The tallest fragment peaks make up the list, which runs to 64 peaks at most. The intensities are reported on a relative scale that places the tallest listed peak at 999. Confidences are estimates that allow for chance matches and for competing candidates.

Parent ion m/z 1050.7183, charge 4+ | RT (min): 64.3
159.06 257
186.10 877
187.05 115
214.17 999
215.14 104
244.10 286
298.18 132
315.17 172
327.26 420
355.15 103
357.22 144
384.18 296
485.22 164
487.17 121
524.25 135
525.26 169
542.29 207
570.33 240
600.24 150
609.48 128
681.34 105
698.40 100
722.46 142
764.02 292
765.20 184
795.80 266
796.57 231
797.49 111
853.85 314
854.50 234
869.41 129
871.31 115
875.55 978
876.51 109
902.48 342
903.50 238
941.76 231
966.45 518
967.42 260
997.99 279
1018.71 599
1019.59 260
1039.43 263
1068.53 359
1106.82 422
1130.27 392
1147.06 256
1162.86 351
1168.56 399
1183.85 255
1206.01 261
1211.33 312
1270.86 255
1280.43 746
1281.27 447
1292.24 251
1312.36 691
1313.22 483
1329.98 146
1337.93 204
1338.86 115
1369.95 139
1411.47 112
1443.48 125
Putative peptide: NVLGWQDANSTEFDPTTSHPVVVDM[Oxidation]PEHNPGQM[Dioxidation]GGTMR (prob. 0.25); or NVLGWQDANSTEFDPTTSHPVVVDM[Oxidation]PEHNPGQMGGTM[Dioxidation]R (prob. 0.15)
Identified fragments, taking the likeliest candidate: {"869.41": "y8+", "966.45": "y9+", "609.48": "y11++", "722.46": "y13++", "795.80": "y14++", "1162.86": "y21++", "1312.36": "y24++", "1039.43": "y28+++", "1211.33": "y33+++", "1292.24": "y35+++", "1329.98": "y36+++", "214.17": "b2+", "327.26": "b3+", "384.18": "b4+", "570.33": "b5+", "698.40": "b6+", "681.34": "b6-NH3+", "186.10": "a2+", "542.29": "a5+", "1068.53": "b10-NH3+ or y29+++", "1130.27": "b31+++ or y31+++", "1168.56": "b11-H2O+ or y32+++", "1443.48": "y26++ or y13+", "159.06": "imm. W", "967.42": "y9+ 13C"}

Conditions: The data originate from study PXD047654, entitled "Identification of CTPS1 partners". The sample derives from Homo sapiens. The study asks which proteins associate with the CTP synthetase CTPS1. GFP-tagged CTPS1 or GFP alone was stably expressed in CTPS1-knockout HEK293T cells and pulled down with anti-GFP beads for interactor identification by LC-MS/MS, with four independent samples per bait. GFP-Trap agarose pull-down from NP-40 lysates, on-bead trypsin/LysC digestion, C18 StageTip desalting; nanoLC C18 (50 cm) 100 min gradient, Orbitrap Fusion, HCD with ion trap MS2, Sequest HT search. The sample: strain: HEK293T; material: cells; extract: GFP-Trap immunoprecipitate, on-bead tryptic digest. Digestion of the proteins employed trypsin. Which instrument and fragmentation? Orbitrap Fusion and HCD. Low-resolution MS/MS; allow 0.5 m/z on fragment masses.